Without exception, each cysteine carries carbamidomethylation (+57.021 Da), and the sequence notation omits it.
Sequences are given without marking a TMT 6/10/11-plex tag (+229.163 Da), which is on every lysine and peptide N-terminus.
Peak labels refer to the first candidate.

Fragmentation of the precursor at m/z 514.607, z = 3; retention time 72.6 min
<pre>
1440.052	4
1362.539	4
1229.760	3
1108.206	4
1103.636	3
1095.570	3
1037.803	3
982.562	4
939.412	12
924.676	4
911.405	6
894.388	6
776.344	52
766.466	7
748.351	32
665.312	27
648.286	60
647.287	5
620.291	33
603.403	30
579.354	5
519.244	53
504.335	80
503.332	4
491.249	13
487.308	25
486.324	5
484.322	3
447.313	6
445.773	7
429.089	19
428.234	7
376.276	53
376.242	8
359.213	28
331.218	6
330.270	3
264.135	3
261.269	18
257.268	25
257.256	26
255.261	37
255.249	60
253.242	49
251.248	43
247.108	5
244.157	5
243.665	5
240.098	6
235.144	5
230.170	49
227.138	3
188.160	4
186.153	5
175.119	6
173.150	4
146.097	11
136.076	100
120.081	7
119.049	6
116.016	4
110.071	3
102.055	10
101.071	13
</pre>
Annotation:
- 376.28: y1 +K
- 504.34: y2 +Q
- 603.40: y3 +V
- 766.47: y4 +Y
- 359.21: b1 +E
- 519.24: b2 +C
- 648.29: b3 +E
- 776.34: b4 +Q
- 939.41: b5 +Y
- 486.32: y2-H2O
- 487.31: y2-NH3
- 244.16: y2-NH3^2+
- 331.22: a1
- 491.25: a2
- 620.29: a3
- 748.35: a4
- 101.07: imm. Q
- 102.06: imm. E
- 136.08: imm. Y
- 230.17: whole tag
Best match: ECEQYVQK [very strong, 99%]
Theoretical neutral mass: 1540.7961 Da | Intensity explained: 58% | From protein: cAMP-dependent protein kinase type I-alpha regulatory subunit (A0A3Q2EGF4) | Measured neutral mass: 1540.799 Da

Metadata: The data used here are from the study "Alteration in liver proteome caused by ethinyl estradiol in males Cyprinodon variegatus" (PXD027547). Species: Cyprinodon variegatus. Experimental condition: run type: fraction series; material: liver; sex: male; TMT mix: 5 ethinyl estradiol 100 ng/L pools and 5 solvent control (DMSO) pools; time: 7 days exposure. The digesting enzyme was trypsin. These spectra were measured on LTQ Orbitrap Elite.